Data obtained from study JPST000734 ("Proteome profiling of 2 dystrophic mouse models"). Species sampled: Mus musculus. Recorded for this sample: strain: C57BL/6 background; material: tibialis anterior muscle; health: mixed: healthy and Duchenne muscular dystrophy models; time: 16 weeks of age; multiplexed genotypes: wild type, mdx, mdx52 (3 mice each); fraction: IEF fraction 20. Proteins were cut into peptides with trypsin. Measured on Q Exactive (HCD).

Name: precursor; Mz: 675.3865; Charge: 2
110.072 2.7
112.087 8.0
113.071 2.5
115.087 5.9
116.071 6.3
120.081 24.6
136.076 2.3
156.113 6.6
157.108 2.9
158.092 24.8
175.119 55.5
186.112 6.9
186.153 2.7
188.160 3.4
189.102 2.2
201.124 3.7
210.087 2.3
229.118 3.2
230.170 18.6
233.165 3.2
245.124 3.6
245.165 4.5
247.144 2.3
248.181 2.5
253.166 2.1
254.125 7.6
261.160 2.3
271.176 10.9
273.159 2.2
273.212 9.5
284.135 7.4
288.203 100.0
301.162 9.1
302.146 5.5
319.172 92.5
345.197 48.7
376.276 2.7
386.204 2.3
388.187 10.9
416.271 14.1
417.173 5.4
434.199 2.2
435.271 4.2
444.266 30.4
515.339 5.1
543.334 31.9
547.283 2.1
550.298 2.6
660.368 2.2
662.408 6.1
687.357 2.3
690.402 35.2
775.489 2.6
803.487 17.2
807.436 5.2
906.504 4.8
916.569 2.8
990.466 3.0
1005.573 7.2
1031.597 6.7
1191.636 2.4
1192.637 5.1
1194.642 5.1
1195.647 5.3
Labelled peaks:
- 175.119: y1+ +R
- 319.172: y3+ +GS
- 434.199: y4+ +D
- 547.283: y5+ +I
- 660.368: y6+ +L
- 807.436: y7+ +F
- 906.504: y8+ +V
- 1005.573: y9+ +V
- 345.197: b1+ +(tmt)-D
- 444.266: b2+ +V
- 543.334: b3+ +V
- 690.402: b4+ +F
- 803.487: b5+ +L
- 916.569: b6+ +I
- 1031.597: b7+ +D
- 157.108: y1-H2O+
- 158.092: y1-NH3+
- 245.124: y2-NH3+
- 301.162: y3-H2O+
- 302.146: y3-NH3+
- 417.173: y4-NH3+
- 416.271: a2+
- 515.339: a3+
- 662.408: a4+
- 775.489: a5+
- 201.124: internal ID-CO
- 229.118: internal ID
- 233.165: internal FL-CO
- 247.144: internal VF
- 261.160: internal FL
- 112.087: imm R-NH3
- 120.081: imm F
- 230.170: intact tag
Rank 1: (tmt)-DVVFLIDGSR, very strong
Mods: a TMT 6/10/11-plex tag on the N-terminus
Chemical formula: C58[13C]4H101N14[15N]O18
Protein match: Collagen alpha-3(VI) chain (Col6a3, E9PWQ3)
Taxon: Mus musculus
Precursor neutral mass: 1348.758 Da
Residues the ladder does not order: G8-S9